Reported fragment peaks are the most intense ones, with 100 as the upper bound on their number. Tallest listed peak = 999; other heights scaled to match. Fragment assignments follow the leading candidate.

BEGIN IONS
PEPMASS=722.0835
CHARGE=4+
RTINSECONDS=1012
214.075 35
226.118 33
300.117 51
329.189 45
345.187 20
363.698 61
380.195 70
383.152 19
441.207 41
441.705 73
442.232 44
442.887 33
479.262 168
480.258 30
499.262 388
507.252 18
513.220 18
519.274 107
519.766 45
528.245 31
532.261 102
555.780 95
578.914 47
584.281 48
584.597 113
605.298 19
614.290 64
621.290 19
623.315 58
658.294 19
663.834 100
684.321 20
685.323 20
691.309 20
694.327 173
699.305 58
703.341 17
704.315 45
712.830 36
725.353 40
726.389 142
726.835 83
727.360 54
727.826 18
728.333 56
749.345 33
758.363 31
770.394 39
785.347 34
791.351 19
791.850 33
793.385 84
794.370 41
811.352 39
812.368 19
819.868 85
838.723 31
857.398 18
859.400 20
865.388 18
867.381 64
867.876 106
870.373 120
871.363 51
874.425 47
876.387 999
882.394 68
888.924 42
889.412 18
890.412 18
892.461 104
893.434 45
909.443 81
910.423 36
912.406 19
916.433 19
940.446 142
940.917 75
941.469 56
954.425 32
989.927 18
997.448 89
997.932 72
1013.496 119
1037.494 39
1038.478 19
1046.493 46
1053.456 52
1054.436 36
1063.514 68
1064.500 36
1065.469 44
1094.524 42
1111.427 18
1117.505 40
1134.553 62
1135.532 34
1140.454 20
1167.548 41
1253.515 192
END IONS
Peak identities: y3+ +P[Oxidation]GR 345.187, y4+ +P 442.232, y5+ +G 499.262, y6+ +D 614.290, y7+ +N 728.333, y8+ +G 785.347, y9+ +P 882.394, y9++ 441.705, y11+ +GN 1053.456, y14++ +GRD 691.309, y15++ +A 726.835, y16++ +E 791.351, y17++ +G 819.868, y18++ +P[Oxidation] 876.387, y18+++ 584.597, y21++ +NGA 997.448, b5+ 380.195, b6+ +V 479.262, b8+ +GS 623.315, b10+ +P[Oxidation]G 793.385, b11+ +V 892.461, b13+ +NG 1063.514, b14+ +A 1134.553, b20++ 859.400, y9-NH3+ 865.388, y17-NH3++ 811.352, y18-H2O++ 867.381, y18-NH3++ 867.876, y22-NH3++ 1038.478, b8-H2O+ 605.298, b11-H2O+ 874.425, b13-NH3+ 1046.493, b14-NH3+ 1117.505, internal PGA 226.118, internal P[Oxidation]GE 300.117, internal P[Oxidation]GVNG 441.207, internal P[Oxidation]GEAGR 584.281, y16++ isotope 791.850
Peptide call: GPPGAVGSP[Oxidation]GVNGAP[Oxidation]GEAGRDGNPGNDGPP[Oxidation]GR
Match confidence: 70%

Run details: Sampled organism(s): Homo sapiens. Sample details: material: dermis (de-epithelialized skin); extract: 4 M guanidine hydrochloride (integral ECM fraction). The enzyme used for digestion was trypsin. Recorded on Q Exactive.